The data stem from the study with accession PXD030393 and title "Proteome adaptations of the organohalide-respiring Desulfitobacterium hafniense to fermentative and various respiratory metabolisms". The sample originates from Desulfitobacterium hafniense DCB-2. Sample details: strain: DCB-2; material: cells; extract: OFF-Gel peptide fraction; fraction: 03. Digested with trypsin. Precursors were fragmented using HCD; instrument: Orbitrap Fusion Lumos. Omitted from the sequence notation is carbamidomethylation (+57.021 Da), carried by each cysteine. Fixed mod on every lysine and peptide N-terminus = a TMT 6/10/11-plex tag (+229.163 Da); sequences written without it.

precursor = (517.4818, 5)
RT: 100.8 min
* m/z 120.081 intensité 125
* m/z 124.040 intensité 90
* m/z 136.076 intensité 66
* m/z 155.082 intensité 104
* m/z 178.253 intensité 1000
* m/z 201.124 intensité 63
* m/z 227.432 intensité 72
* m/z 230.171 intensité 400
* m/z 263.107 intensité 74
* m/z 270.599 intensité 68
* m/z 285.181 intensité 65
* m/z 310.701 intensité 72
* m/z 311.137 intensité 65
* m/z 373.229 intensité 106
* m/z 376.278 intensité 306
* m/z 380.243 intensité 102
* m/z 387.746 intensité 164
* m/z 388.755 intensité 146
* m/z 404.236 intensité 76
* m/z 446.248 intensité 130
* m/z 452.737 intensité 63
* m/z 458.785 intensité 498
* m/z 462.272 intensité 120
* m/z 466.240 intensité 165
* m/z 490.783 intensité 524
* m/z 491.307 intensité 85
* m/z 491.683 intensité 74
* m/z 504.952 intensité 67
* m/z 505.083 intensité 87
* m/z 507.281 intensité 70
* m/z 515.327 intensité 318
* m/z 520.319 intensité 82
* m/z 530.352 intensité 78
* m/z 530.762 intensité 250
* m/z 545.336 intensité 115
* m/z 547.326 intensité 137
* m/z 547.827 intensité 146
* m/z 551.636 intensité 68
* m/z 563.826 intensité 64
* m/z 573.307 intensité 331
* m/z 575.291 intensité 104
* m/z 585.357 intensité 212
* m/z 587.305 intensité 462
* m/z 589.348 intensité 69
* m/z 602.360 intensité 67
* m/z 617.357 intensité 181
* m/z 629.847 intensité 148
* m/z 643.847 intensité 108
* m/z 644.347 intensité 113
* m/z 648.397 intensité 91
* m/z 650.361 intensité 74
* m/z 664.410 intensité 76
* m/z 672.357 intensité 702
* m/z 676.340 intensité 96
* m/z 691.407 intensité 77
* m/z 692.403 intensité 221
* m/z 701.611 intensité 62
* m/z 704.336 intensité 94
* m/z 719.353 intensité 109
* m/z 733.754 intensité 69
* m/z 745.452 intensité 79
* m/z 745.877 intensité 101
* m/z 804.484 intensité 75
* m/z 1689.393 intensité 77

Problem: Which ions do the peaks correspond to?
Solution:
- y1, 376.28
- y4 2+, 388.76
- y5 2+, 462.27
- y6 2+, 490.78
- y7 2+, 547.33
- b2, 446.25
- b3, 575.29
- b4, 704.34
- b6 2+, 466.24
- b7 2+, 530.76
- b8 2+, 587.31
- b9 2+, 643.85
- b10 2+, 672.36
- b11 2+, 745.88
- y4-NH3 2+, 380.24
- y6-CH4SO 2+, 458.79
- y7-CH4SO 2+, 515.33
- a4, 676.34
- immonium F, 120.08
- tag ion, 230.17
- y7 2+ M+1, 547.83
- b9 2+ M+1, 644.35

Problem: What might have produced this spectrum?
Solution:
* TDEEARELLGM(+15.99)LGM(+15.99)PFRK 0.99

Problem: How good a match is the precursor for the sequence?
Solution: Since the calculated m/z is 517.4793, the error works out to +4.8 ppm.

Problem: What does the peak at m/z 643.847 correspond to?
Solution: You are looking at b9 2+ at m/z 643.847, which corresponds to the first 9 residues (TDEEARELL), charge 2+.

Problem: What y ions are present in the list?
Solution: y1, y4, y5, y6 and y7.